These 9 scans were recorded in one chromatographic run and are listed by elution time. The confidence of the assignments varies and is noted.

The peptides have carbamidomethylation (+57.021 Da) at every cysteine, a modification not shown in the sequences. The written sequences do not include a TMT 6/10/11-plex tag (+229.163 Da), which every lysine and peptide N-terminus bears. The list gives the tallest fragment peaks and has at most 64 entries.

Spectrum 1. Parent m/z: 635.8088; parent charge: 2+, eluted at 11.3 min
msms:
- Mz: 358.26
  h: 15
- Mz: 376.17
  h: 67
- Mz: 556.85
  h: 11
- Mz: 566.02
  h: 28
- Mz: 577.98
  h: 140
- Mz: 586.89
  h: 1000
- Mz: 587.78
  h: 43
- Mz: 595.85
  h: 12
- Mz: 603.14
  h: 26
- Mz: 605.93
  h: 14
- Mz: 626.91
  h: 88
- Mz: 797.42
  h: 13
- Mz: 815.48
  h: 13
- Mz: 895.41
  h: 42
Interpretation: RNS[+79.9663]LDGGSR
Confidence in the match: 35%
Close rivals: n/a
Matched peaks: 376.17: y4+ | 586.89: p-H3PO4++ | 626.91: p-H2O++ | 797.42: b5-H3PO4+ | 895.41: b5+

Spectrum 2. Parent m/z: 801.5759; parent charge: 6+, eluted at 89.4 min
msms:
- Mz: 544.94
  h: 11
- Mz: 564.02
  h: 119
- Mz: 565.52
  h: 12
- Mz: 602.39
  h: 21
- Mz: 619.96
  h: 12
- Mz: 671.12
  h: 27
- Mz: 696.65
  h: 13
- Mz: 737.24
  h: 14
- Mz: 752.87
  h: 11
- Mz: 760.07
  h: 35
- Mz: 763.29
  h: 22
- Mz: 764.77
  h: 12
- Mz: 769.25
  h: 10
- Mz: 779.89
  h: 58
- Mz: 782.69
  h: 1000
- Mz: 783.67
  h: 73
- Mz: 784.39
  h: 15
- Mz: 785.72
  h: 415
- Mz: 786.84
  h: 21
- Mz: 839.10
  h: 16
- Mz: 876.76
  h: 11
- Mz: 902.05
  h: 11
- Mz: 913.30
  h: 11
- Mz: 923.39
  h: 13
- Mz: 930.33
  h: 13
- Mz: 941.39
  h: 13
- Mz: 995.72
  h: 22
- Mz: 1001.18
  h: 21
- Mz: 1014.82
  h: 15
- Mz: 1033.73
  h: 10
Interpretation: unidentified

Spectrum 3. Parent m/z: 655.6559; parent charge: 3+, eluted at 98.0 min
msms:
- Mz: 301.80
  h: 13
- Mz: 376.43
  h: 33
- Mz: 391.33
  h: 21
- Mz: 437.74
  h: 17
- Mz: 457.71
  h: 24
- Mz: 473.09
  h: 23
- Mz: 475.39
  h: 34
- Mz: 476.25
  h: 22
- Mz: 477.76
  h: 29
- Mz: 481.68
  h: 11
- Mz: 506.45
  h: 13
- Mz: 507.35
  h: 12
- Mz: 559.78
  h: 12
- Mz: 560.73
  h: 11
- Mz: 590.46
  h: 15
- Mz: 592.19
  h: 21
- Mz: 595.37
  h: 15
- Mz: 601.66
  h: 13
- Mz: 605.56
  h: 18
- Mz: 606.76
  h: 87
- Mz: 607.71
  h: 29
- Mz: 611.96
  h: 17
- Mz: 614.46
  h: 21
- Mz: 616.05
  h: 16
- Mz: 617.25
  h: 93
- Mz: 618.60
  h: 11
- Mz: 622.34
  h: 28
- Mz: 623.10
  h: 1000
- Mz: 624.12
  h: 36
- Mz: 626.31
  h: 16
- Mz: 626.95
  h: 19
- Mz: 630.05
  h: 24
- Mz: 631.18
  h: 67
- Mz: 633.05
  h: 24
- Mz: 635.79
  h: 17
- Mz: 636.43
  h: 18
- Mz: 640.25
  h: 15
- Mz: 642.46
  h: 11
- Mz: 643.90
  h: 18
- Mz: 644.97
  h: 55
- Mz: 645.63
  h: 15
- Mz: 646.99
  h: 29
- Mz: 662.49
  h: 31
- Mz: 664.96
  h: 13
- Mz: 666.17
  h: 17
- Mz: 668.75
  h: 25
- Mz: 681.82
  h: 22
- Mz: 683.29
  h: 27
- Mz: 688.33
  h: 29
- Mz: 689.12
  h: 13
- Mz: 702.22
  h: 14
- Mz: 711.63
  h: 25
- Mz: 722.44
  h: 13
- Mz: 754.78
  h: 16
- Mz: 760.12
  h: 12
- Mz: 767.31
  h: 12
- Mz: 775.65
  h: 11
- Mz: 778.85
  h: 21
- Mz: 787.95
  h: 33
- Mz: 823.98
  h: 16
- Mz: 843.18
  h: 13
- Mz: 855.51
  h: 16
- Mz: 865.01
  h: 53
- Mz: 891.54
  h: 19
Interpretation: no confident match

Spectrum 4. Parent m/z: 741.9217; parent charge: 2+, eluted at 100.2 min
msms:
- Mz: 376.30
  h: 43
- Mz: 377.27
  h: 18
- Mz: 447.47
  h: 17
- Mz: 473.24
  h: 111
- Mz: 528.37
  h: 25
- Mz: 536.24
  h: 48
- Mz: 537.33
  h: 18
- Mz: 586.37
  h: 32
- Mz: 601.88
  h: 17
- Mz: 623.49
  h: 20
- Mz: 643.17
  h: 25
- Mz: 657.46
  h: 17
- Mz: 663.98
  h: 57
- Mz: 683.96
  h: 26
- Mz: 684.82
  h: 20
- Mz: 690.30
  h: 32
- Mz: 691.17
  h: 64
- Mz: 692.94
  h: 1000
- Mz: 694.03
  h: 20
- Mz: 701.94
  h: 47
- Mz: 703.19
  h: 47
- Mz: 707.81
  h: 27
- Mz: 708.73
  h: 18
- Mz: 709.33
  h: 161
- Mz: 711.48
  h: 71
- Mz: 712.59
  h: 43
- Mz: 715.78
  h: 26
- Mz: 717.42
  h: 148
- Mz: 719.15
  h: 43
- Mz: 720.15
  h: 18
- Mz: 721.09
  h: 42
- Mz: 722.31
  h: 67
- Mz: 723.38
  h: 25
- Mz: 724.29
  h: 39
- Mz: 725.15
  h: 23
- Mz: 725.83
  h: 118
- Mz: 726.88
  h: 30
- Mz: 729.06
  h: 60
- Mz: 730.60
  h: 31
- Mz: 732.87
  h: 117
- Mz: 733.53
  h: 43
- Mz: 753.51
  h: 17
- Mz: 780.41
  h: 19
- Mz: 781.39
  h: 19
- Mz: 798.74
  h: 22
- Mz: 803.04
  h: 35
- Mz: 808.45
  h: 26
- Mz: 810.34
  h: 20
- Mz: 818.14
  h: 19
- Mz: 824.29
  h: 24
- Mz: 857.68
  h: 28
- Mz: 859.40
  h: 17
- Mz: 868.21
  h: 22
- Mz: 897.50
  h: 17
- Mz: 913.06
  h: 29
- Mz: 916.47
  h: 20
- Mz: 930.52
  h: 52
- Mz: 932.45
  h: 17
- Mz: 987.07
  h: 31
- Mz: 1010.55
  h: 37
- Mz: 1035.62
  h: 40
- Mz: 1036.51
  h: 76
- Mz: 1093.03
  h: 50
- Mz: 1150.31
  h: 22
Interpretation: none found

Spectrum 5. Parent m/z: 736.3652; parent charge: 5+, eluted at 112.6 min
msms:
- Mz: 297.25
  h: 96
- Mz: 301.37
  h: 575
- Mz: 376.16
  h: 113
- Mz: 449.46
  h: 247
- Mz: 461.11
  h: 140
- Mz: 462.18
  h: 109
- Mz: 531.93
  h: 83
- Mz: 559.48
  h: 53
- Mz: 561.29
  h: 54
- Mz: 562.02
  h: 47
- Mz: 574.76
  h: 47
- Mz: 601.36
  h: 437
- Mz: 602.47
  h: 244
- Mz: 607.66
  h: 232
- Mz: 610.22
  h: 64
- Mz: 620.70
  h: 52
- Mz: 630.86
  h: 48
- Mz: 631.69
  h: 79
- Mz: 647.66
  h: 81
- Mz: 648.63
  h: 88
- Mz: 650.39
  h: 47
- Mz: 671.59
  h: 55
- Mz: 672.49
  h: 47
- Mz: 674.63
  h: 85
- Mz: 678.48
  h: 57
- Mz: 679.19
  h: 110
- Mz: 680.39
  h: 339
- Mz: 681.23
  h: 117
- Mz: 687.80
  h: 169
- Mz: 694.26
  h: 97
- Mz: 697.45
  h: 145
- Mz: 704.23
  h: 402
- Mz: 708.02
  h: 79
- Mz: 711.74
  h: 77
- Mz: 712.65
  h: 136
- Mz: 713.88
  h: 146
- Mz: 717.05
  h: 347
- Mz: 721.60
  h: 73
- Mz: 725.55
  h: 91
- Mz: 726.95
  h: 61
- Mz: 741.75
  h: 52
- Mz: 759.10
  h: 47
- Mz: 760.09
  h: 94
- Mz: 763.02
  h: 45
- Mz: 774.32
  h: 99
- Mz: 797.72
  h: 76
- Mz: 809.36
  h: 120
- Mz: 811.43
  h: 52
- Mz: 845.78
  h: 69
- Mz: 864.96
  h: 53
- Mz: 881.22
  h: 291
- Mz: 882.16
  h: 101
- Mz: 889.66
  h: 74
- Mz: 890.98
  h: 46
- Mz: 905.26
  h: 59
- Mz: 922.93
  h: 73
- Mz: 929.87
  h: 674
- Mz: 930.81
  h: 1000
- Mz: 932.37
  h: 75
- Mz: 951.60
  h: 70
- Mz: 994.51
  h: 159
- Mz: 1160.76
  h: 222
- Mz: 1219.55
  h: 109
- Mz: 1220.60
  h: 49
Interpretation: no peptide assigned

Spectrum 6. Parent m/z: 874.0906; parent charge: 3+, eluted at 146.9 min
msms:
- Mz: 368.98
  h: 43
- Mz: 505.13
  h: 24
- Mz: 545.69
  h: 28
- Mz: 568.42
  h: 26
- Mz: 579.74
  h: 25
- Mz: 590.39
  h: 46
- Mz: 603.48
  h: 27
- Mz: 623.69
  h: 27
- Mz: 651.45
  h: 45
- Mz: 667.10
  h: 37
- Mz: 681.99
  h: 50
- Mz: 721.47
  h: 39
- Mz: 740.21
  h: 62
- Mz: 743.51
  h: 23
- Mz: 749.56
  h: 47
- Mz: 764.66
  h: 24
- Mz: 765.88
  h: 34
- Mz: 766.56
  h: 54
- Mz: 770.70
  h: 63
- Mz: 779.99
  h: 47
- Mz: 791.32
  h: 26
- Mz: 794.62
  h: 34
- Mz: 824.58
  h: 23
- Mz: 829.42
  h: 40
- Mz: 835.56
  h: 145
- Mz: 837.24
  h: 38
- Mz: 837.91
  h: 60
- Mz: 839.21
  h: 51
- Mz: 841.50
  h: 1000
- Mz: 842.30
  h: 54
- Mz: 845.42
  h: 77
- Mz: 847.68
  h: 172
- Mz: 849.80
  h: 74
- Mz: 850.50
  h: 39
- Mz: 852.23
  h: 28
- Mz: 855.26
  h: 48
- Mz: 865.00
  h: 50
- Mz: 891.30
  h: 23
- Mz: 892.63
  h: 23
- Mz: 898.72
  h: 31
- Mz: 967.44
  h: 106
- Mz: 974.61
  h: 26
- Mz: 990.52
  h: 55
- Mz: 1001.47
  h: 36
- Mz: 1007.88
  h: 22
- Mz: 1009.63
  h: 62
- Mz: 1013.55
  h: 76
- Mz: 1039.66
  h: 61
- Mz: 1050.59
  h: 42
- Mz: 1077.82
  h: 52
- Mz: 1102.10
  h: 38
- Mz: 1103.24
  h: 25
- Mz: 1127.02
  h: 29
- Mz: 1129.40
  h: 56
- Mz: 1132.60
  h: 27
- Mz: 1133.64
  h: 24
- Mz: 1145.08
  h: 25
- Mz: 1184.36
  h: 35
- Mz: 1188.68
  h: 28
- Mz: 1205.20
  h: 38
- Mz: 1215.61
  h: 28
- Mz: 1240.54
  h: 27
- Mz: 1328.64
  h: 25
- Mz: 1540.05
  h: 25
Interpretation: unidentified

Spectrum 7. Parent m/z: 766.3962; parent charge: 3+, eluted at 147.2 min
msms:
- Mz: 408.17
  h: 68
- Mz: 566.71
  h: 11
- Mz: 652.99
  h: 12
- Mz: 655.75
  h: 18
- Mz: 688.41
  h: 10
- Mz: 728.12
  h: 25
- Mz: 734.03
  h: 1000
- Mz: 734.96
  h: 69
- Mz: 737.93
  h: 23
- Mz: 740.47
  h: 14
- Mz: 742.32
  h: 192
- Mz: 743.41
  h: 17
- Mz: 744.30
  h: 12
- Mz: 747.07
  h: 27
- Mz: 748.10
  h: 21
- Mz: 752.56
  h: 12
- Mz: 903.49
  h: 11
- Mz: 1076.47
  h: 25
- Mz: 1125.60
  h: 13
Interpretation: unassigned

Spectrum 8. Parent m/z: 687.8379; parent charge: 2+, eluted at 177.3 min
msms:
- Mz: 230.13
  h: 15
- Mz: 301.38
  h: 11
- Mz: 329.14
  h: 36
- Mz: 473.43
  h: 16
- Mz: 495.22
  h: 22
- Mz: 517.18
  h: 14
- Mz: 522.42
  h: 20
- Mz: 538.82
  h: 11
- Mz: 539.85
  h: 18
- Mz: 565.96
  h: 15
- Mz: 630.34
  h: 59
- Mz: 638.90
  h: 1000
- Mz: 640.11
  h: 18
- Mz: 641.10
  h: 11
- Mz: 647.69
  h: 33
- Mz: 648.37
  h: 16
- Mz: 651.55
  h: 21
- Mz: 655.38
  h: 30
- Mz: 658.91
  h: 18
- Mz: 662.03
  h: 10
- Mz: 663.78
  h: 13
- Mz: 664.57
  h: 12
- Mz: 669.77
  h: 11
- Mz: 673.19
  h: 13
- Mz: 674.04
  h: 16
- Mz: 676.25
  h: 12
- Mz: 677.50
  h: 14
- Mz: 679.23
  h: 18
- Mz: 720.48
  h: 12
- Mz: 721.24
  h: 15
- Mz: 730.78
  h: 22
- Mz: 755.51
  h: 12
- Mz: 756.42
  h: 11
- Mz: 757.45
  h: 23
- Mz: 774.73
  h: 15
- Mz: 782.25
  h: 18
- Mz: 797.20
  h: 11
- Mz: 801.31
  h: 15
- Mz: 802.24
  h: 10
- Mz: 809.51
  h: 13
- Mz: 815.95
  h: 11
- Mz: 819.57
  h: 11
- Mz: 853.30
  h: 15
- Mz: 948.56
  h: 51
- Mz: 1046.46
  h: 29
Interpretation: VPS[+79.9663]MESLFR
Confidence in the match: 50%
Close rivals: n/a
Matched peaks: 329.14: b1+ | 495.22: b3-H3PO4+ | 638.90: p-H3PO4++ | 651.55: y5+ | 755.51: b5-H3PO4+ | 948.56: y8-H3PO4+ | 1046.46: y8+

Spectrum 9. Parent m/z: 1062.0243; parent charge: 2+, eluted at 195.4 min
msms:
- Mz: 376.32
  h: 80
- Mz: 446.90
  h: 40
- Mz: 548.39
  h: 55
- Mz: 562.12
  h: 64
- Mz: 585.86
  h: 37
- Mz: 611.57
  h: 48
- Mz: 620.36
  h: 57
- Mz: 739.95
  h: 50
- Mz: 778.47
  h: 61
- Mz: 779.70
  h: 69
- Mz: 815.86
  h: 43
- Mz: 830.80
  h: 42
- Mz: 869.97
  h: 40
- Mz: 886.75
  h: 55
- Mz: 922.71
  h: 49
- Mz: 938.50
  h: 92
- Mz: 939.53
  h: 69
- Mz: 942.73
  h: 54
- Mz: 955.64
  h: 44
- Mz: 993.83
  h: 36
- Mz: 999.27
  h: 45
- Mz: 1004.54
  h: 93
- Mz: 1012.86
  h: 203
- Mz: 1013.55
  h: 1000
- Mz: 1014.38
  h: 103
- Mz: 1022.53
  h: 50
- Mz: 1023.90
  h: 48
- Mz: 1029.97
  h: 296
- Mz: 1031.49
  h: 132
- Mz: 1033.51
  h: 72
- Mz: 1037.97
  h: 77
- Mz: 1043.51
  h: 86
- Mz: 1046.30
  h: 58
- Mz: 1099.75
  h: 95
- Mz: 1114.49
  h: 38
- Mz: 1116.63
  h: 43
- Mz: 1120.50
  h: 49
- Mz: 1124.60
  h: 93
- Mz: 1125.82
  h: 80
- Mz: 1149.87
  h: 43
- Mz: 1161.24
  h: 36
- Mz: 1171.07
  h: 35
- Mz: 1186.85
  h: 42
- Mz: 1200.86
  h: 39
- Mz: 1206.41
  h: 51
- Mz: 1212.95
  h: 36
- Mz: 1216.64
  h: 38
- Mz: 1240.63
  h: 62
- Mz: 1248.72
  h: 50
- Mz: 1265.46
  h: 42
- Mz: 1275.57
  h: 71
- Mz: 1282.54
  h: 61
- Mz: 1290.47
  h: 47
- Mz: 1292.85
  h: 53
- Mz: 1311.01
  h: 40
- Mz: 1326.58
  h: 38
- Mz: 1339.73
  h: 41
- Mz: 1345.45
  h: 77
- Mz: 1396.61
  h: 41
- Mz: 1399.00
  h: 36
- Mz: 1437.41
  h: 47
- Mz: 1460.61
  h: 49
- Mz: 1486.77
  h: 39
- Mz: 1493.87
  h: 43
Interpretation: FFSS[+79.9663]PQSFLEHMK
Confidence in the match: 60%
Close rivals: FFS[+79.9663]SPQSFLEHMK 10%
The site of the modification is ambiguous.
Matched peaks, assuming the first: 376.32: y1+ | 611.57: b3+ | 778.47: b4+ | 1012.86: p-H3PO4++ | 1033.51: y6+ | 1120.50: y7+ | 1248.72: y8+

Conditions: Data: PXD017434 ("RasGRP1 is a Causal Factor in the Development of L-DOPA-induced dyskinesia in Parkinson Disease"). Sample from Mus musculus. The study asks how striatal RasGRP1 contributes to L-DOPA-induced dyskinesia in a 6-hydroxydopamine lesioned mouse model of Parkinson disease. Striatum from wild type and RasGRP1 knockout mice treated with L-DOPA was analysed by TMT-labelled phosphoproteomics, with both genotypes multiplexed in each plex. Recorded for this sample: material: striatum; treatment: L-DOPA; extract: phosphopeptide enrichment (Fe-NTA). The proteins were cleaved with trypsin. Tandem mass spectra were obtained on Orbitrap Fusion by means of CID fragmentation. Fragment tolerance: 0.5 m/z.